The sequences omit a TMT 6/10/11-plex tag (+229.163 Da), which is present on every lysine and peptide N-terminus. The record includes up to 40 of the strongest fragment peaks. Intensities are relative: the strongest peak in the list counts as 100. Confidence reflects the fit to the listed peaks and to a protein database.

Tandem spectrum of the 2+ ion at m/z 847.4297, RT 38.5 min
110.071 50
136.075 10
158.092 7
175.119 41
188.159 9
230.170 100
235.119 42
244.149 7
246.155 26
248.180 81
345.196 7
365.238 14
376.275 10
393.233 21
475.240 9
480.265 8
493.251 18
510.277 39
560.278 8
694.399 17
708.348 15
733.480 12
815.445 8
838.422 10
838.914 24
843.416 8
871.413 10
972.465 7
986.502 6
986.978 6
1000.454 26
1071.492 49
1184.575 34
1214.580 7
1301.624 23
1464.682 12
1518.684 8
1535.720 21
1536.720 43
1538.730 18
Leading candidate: YSNNYEAIPHTR (99%)
Chemical formula: C72[13C]4H113N20[15N]O23
Monoisotopic mass: 1692.8423 Da
Mass error: +1.5 ppm
Matched intensity: 67%
Cleavages seen: 8 of 11
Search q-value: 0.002
Protein: Ring-infected erythrocyte surface antigen (PF3D7_1149200, Q8IHN1)
Protein's organism: Plasmodium falciparum
Precursor neutral mass: 1692.845 Da
Ions assigned: 175.119 = y1; 510.277 = y4; 694.399 = y6; 986.502 = y8; 1214.580 = y10; 1301.624 = y11; 393.233 = b1; 480.265 = b2; 708.348 = b4; 871.413 = b5; 1000.454 = b6; 1071.492 = b7; 1184.575 = b8; 158.092 = y1-NH3; 493.251 = y4-NH3; 365.238 = a1; 843.416 = a5; 972.465 = a6; 838.422 = parent-H2O++; 838.914 = parent-NH3++; 235.119 = int PH; 110.071 = Imm-H; 136.075 = Imm-Y; 230.170 = intact tag

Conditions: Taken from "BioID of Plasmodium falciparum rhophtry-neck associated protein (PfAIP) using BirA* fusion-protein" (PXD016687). The sample was taken from Plasmodium falciparum. Conditions of this sample: material: schizont-infected erythrocytes; genotype: PfAIP-2xFKBP-GFP with mCherry-FRB-BirA* ligase; extract: streptavidin enrichment of biotinylated proteins; method: TMT labelling, nanoLC-MS/MS Q Exactive Plus, positive DDA; mixed samples: rapalog-treated and untreated. Digestion enzyme: trypsin.